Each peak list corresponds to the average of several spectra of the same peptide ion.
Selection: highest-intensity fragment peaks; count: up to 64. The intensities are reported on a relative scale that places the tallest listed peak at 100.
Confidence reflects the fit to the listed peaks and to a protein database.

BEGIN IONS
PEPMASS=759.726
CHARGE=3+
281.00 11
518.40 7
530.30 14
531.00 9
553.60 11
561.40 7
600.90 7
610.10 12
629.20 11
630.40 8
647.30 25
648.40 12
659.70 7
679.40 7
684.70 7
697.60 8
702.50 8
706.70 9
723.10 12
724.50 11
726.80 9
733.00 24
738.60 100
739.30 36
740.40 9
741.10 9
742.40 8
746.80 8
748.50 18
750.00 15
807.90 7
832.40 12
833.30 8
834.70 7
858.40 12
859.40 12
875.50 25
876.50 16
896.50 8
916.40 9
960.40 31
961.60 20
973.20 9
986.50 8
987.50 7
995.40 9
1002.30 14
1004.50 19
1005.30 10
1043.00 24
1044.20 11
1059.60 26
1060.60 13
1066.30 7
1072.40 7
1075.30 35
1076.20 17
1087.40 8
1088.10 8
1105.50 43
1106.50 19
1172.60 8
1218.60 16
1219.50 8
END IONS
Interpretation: KGM(ox)IDSLAQVLTELDENEKK (prob. 99%)
PTMs: oxidation on M3; Molecular formula: C96H165N25O36S; Theoretical neutral mass: 2276.1570 Da; Share of listed intensity explained: 47%; Protein: Acetyl-CoA carboxylase (cut6, P78820); Order not shown by the fragments: G2-M3, S6-A8, L14-D15, N17-E18
Ion assignments: {"518.40": "y4", "530.30": "b10 2+", "561.40": "b5", "600.90": "y10-H2O 2+", "610.10": "y10 2+", "647.30": "y5", "648.40": "y5 isotope", "832.40": "b8", "833.30": "b8 isotope", "858.40": "y7-NH3", "875.50": "y7", "876.50": "y7 isotope", "916.40": "y16 2+", "960.40": "b9", "961.60": "b9 isotope", "973.20": "y17 2+", "986.50": "y8-H2O", "1002.30": "b18 2+", "1004.50": "y8", "1059.60": "b10", "1060.60": "b10 isotope", "1075.30": "y19 2+", "1105.50": "y9", "1106.50": "y9 isotope", "1172.60": "b11", "1218.60": "y10", "1219.50": "y10 isotope"}

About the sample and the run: The sample material stems from Schizosaccharomyces pombe. Precursors were fragmented using CID. Fragment m/z values are accurate only to about 0.5.